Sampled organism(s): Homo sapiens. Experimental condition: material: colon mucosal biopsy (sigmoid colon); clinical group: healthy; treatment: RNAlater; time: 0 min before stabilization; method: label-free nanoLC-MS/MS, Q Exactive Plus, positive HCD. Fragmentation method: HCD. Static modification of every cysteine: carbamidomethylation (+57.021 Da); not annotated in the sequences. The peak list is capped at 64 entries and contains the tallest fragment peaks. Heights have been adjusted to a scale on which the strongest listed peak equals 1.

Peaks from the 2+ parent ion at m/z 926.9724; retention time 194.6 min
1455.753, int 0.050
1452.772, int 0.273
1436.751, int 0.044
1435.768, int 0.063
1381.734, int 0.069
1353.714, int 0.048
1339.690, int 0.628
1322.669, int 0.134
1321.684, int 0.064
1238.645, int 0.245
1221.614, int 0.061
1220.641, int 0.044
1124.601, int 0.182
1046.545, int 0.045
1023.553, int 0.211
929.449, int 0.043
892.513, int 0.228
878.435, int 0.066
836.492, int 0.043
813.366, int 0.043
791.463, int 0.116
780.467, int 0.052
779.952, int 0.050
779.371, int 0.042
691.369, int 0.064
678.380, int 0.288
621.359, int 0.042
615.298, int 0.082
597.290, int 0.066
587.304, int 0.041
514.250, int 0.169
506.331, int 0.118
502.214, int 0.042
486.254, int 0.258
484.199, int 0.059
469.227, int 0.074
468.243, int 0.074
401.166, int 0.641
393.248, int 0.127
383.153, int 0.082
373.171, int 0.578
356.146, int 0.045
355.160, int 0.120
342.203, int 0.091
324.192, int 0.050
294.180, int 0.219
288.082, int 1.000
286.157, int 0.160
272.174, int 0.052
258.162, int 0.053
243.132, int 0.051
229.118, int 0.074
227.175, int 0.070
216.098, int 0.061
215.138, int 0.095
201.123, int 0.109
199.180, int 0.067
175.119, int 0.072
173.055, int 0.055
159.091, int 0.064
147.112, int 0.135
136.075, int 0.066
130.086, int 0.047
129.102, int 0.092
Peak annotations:
| m/z | ion |
|---|---|
| 147.11 | y1 +K |
| 294.18 | y2 +F |
| 393.25 | y3 +V |
| 506.33 | y4 +I |
| 621.36 | y5 +D |
| 678.38 | y6 +G |
| 791.46 | y7 +L |
| 892.51 | y8 +T |
| 1023.55 | y9 +M |
| 1124.60 | y10 +T |
| 1238.65 | y11 +N |
| 1339.69 | y12 +T |
| 1452.77 | y13 +I |
| 173.06 | b2 +N(+0.98)G |
| 288.08 | b3 +D |
| 401.17 | b4 +I |
| 514.25 | b5 +I |
| 615.30 | b6 +T |
| 129.10 | y1-H2O |
| 130.09 | y1-NH3 |
| 1220.64 | y11-H2O |
| 1221.61 | y11-NH3 |
| 1321.68 | y12-H2O |
| 1322.67 | y12-NH3 |
| 383.15 | b4-H2O |
| 597.29 | b6-H2O |
| 813.37 | b8-NH3 |
| 373.17 | a4 |
| 486.25 | a5 |
| 587.30 | a6 |
| 199.18 | int(II-CO) |
| 201.12 | int(DI-CO) |
| 215.14 | int(IT) |
| 216.10 | int(TN) |
| 227.18 | int(II) |
| 229.12 | int(DI) |
| 342.20 | int(DII) |
Best hit: N(+0.98)GDIITNTMTLGDIVFK (confident, 99%)
Molecular formula: C81H133N19O28S
Error: +0.8 ppm
Species: Homo sapiens